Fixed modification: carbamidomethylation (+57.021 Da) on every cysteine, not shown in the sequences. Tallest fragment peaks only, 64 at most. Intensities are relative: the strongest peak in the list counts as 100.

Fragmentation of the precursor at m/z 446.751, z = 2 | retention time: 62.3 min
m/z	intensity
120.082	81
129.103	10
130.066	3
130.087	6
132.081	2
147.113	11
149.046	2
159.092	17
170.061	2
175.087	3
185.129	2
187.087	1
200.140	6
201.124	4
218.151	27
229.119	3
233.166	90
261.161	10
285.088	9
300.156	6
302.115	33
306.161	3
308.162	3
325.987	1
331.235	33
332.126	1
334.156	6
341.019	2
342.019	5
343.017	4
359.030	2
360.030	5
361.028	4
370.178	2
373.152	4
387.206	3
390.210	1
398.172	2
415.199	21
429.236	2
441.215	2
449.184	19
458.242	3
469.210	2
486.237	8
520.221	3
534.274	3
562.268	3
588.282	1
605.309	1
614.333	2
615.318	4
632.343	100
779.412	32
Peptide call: LFWDIAK 98%
Modified residues: none
Elemental formula: C45H65N9O10
Calculated monoisotopic mass: 891.4854 Da
Intensity explained: 89%
From protein: Probable ATP-dependent RNA helicase DDX59 (DDX59, Q5T1V6)
Location: 556-562
Organism: Homo sapiens
Observed mass: 891.487 Da
Fragment ions:
147.113 y1
218.151 y2
331.235 y3
632.343 y5
779.412 y6
390.210 y6++
261.161 b2
562.268 b4
129.103 y1-H2O
130.087 y1-NH3
200.140 y2-H2O
201.124 y2-NH3
614.333 y5-H2O
615.318 y5-NH3
308.162 y5-NH3++
233.166 a2
534.274 a4
185.129 int IA
229.119 int DI
300.156 int DIA
302.115 int WD
306.161 int FW-CO
334.156 int FW
415.199 int WDI
449.184 int FWD
486.237 int WDIA
120.082 immonium F
159.092 immonium W

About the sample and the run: organism=Homo sapiens. Proteolytic enzyme: trypsin. MS2 fragmentation method: HCD.